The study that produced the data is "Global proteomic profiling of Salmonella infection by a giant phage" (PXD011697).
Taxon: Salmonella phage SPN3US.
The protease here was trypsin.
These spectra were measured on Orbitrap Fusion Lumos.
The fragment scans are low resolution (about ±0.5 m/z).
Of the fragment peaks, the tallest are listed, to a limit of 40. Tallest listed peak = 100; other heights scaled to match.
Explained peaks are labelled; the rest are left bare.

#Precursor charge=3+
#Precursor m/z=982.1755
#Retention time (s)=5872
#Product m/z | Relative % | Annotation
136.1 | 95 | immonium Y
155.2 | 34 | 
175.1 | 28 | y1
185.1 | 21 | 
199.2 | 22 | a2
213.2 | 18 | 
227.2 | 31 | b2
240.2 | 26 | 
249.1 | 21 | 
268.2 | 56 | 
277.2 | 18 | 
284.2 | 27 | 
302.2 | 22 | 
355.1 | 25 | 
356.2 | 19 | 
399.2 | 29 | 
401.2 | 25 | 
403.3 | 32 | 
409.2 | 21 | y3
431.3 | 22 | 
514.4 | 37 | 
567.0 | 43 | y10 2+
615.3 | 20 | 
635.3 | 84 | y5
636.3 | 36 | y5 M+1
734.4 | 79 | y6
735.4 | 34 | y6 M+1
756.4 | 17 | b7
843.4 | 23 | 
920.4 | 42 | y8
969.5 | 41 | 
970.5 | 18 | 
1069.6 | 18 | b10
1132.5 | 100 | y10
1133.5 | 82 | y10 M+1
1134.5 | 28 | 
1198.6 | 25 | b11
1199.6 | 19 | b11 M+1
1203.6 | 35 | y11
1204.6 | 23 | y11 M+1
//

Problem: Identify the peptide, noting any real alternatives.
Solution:
#1 ILEPGM[+15.9949]VLTVEPGLYIAPDADVPEAYR: firm

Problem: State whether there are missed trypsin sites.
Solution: No missed cleavages.

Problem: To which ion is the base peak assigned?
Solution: The ion y10 gives the peak at m/z 1132.5; it corresponds to the last 10 residues (PDADVPEAYR), charge 1+.

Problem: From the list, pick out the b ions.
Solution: b2, b7, b10 and b11.